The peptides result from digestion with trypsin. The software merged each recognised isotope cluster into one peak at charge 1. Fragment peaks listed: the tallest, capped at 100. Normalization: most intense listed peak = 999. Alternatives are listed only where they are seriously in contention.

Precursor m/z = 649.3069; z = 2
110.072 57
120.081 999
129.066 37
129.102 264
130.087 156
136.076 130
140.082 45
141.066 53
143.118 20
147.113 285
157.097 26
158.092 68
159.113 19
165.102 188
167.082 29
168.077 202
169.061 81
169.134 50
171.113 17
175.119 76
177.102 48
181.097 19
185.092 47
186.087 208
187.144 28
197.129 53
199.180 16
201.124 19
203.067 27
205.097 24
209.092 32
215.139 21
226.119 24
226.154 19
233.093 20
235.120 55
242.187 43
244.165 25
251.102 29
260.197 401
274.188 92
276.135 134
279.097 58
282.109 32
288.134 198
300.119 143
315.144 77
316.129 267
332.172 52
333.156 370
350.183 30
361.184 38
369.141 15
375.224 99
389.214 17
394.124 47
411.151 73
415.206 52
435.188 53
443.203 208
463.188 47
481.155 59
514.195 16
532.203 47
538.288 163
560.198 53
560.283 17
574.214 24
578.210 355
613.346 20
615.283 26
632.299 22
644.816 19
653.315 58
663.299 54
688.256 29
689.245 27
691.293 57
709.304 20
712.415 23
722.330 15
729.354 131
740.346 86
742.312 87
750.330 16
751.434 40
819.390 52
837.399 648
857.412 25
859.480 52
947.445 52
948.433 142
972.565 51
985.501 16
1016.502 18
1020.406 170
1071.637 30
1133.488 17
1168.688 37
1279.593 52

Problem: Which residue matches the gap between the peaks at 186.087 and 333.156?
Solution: Gap 147.069: phenylalanine (F), residue mass 147.068.

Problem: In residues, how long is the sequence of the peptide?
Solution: Its length is 11 residues.

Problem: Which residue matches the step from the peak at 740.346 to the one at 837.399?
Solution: gap=97.053; residue=proline (P); residue mass=97.053

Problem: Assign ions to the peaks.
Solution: 147.113 (y1+ +K); 260.197 (y2+ +L); 375.224 (y3+ +D); 538.288 (y4+ +Y); 653.315 (y5+ +D); 740.346 (y6+ +S); 837.399 (y7+ +P); 186.087 (b2+ +QG); 333.156 (b3+ +F); 129.102 (y1-H2O+); 130.087 (y1-NH3+); 242.187 (y2-H2O+); 722.330 (y6-H2O+); 819.390 (y7-H2O+); 947.445 (y8-H2O+); 948.433 (y8-NH3+); 168.077 (b2-H2O+); 169.061 (b2-NH3+); 315.144 (b3-H2O+); 316.129 (b3-NH3+); 443.203 (b4-H2O+); 742.312 (b7-H2O+); 1020.406 (b9-H2O+); 1133.488 (b10-H2O+); 158.092 (a2+); 157.097 (PS-CO internal); 167.082 (PS-H2O internal); 177.102 (GF-CO internal); 185.092 (PS internal); 203.067 (SD internal); 205.097 (GF internal); 226.119 (QP internal); 251.102 (DY-CO internal); 276.135 (FQ internal); 279.097 (DY internal); 282.109 (PSD-H2O internal); 300.119 (PSD internal); 394.124 (DYD internal); 481.155 (SDYD internal); 578.210 (PSDYD internal); 691.293 (PSDYDL internal); 120.081 (Imm-F); 136.076 (Imm-Y)

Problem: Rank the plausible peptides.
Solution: QGFQPSDYDLK
Certainty: near certain

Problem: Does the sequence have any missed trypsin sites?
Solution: Zero.

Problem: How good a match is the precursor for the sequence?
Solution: Theoretical m/z 649.3066; mass error +0.5 ppm.

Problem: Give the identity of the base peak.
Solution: What appears at m/z 120.081 is Imm-F, namely the immonium ion of phenylalanine.